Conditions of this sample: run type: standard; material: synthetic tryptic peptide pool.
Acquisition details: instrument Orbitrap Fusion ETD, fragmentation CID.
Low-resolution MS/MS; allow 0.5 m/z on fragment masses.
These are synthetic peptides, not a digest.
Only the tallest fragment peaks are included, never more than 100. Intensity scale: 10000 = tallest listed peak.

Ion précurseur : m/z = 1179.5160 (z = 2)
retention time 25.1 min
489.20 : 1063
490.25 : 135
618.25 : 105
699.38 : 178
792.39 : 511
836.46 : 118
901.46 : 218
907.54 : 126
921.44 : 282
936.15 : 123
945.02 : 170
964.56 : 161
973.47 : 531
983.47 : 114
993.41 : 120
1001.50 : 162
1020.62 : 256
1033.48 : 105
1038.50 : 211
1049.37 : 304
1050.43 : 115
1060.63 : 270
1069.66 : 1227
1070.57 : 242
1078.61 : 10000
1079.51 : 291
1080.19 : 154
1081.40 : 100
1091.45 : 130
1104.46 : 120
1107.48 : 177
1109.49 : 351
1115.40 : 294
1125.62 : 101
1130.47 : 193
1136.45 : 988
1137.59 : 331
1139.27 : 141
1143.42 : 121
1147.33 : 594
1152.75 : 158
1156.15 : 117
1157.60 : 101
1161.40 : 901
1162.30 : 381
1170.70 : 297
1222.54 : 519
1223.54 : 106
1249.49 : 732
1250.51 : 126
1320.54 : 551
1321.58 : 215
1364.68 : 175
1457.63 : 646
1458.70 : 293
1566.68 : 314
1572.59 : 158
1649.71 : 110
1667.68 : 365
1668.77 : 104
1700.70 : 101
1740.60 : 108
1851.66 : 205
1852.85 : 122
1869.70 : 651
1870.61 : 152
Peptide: SDPLGSTQDHALSQESSEPGC[+57.0215]R
Chance of being right: 99%
PTMs: carbamidomethylation on C21
Monoisotopic mass: 2357.0190 Da
Precursor error: -0.7 ppm
Share of listed intensity explained: 73%
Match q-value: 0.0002
Precursor neutral mass: 2357.017 Da
Annotated peaks: 489.20 y4; 618.25 y5; 792.39 y7; 921.44 y8; 1049.37 y9; 1136.45 y10; 1249.49 y11; 1320.54 y12; 1457.63 y13; 973.47 y18²⁺; 1078.61 y20²⁺; 1038.50 b10; 1109.49 b11; 1222.54 b12; 1566.68 b15; 1869.70 b18; 1069.66 y20-H2O²⁺; 1851.66 b18-H2O; 1170.70 precursor-H2O²⁺; 490.25 y4 isotope; 1050.43 y9 isotope; 1137.59 y10 isotope; 1223.54 b12 isotope; 1250.51 y11 isotope; 1321.58 y12 isotope; 1458.70 y13 isotope; 1870.61 b18 isotope